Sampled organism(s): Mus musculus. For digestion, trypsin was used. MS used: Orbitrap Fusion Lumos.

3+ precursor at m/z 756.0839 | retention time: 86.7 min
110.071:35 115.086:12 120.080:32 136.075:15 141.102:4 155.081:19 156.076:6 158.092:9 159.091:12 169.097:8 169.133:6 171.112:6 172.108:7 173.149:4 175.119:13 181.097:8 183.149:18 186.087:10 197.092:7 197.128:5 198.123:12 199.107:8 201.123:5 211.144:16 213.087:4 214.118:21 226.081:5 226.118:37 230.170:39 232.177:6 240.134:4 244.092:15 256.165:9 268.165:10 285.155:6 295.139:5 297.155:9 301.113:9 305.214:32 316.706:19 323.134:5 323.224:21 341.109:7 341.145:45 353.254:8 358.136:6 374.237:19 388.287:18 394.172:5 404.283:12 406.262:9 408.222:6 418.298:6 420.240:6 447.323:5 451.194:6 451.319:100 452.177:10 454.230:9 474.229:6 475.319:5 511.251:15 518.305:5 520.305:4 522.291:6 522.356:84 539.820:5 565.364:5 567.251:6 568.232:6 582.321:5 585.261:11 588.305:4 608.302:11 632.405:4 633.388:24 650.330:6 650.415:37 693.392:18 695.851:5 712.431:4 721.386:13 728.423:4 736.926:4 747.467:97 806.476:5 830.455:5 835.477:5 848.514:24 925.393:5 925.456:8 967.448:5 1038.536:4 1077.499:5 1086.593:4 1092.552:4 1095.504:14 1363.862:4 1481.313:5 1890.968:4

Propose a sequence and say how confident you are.
VNAGDQPGADLGPLITPQAK(tmtpro)
Match confidence: high, 99%

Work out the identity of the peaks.
451.319 (y1) | 522.356 (y2) | 650.415 (y3) | 747.467 (y4) | 374.237 (y4++) | 848.514 (y5) | 214.118 (b2) | 285.155 (b3) | 585.261 (b6) | 925.393 (b10) | 1095.504 (b12) | 632.405 (y3-H2O) | 633.388 (y3-NH3) | 197.092 (b2-NH3) | 567.251 (b6-H2O) | 568.232 (b6-NH3) | 1077.499 (b12-H2O) | 226.118 (internal PGA) | 244.092 (internal AGD) | 268.165 (internal LGP) | 297.155 (internal PQA) | 301.113 (internal GDQ) | 341.145 (internal DQP) | 358.136 (internal NAGD) | 454.230 (internal PGADL) | 511.251 (internal PGADLG) | 305.214 (cleaved tag)

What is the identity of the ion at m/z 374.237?
Assignment for m/z 374.237: y4++, i.e. the last 4 residues (PQAK), charge 2+.

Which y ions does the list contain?
y1, y2, y3, y4 and y5.

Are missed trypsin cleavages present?
Zero missed sites.